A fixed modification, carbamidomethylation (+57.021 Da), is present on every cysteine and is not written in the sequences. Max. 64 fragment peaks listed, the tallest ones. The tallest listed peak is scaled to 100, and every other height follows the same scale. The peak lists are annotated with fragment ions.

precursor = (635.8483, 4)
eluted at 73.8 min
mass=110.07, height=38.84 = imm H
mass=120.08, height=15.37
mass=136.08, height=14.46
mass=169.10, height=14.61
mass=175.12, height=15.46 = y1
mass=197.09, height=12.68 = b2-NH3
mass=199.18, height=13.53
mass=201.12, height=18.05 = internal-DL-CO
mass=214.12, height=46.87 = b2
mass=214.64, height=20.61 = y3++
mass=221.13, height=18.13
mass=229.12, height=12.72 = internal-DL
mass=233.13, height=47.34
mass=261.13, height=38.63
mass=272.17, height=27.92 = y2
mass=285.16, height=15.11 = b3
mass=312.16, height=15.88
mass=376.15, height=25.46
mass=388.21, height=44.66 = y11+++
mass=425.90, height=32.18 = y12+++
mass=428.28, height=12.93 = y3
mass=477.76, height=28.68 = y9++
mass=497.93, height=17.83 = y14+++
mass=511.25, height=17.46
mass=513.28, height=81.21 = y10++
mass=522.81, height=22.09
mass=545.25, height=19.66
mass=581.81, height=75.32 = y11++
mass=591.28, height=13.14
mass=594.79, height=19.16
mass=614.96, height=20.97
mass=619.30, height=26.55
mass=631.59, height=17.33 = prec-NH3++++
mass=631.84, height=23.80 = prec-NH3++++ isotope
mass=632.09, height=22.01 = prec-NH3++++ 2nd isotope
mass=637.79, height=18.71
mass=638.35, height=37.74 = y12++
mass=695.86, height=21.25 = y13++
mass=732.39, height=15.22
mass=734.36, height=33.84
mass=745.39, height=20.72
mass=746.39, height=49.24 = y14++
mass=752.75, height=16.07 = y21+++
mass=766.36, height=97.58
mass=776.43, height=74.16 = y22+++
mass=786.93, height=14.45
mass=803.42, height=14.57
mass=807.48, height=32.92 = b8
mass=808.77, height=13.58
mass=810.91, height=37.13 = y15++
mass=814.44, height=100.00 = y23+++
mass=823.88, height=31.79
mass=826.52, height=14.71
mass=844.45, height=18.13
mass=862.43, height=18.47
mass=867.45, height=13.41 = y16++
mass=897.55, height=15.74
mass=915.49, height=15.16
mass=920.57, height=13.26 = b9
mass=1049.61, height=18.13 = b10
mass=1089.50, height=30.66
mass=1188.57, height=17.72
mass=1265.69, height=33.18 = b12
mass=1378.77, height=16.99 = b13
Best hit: VNAIRPGVIETDLHASGGLPDRPR 99%
Matched intensity: 58% | Backbone bonds with an ion: 14 of 23 | Stretches of unproven order: I4-V8, S16-D21

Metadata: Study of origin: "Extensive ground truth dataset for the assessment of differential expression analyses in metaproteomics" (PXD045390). The proteins underwent trypsin digestion. The mass spectrometer used was Orbitrap Exploris 480, with HCD as the fragmentation method.